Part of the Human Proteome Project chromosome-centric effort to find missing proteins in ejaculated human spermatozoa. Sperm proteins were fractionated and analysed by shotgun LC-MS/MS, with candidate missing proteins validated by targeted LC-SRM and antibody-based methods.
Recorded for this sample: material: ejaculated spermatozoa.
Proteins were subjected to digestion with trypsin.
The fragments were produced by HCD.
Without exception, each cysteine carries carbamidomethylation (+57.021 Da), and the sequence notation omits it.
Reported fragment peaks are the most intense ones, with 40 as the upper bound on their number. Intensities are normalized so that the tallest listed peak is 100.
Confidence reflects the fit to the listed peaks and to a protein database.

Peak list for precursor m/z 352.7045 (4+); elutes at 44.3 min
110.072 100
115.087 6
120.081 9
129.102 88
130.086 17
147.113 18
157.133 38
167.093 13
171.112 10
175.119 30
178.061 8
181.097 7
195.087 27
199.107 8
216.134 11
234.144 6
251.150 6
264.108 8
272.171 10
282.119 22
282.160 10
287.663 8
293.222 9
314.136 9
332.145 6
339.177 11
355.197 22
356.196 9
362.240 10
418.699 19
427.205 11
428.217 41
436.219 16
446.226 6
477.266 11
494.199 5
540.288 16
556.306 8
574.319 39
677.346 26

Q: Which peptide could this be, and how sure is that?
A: IKPTISGHPDSKK 0.99

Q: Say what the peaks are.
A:
- 110.072: immonium H
- 129.102: y1-18
- 130.086: y1-17
- 147.113: y1
- 264.108: internal-SGH-18
- 282.119: internal-SGH
- 287.663: y5^2+
- 356.196: y6^2+
- 362.240: y3
- 428.217: y8^2+
- 477.266: y4
- 556.306: y5-18
- 574.319: y5